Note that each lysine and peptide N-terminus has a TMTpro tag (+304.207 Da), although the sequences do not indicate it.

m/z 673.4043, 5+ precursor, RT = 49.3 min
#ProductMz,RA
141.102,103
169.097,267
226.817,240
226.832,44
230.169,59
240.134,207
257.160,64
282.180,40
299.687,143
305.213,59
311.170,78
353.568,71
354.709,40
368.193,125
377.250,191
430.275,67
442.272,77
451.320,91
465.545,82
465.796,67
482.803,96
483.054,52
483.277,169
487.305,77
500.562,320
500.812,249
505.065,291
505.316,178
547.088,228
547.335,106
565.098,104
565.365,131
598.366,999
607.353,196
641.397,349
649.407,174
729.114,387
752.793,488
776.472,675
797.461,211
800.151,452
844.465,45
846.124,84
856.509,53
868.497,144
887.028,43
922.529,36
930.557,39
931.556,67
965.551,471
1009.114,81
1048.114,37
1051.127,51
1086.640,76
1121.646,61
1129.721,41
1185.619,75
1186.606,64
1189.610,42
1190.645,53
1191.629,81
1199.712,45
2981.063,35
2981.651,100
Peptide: HLAKAPAKESAPAAAAPAAQPALAAR
Est. probability: 0.99
Precursor error: +2.5 ppm
Share of listed intensity explained: 60%
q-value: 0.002
Measured neutral mass: 3361.985 Da
Ion assignments: y4 at 430.275 | y6 at 598.366 | y6²⁺ at 299.687 | y8 at 797.461 | y9 at 868.497 | y10 at 965.551 | y10²⁺ at 483.277 | b1 at 442.272 | b4³⁺ at 353.568 | b5 at 1129.721 | b5²⁺ at 565.365 | b5³⁺ at 377.250 | b7²⁺ at 649.407 | b11²⁺ at 1009.114 | b13³⁺ at 729.114 | b14³⁺ at 752.793 | b15³⁺ at 776.472 | b16²⁺ at 1199.712 | b16³⁺ at 800.151 | b20³⁺ at 922.529 | int AP-CO at 141.102 | int AP at 169.097 | int APA at 240.134 | int PAL at 282.180 | int APAA at 311.170 | int PAAQ at 368.193 | cleaved tag at 305.213

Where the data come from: For digestion, trypsin was used. Note that the instrument was Orbitrap Fusion Lumos.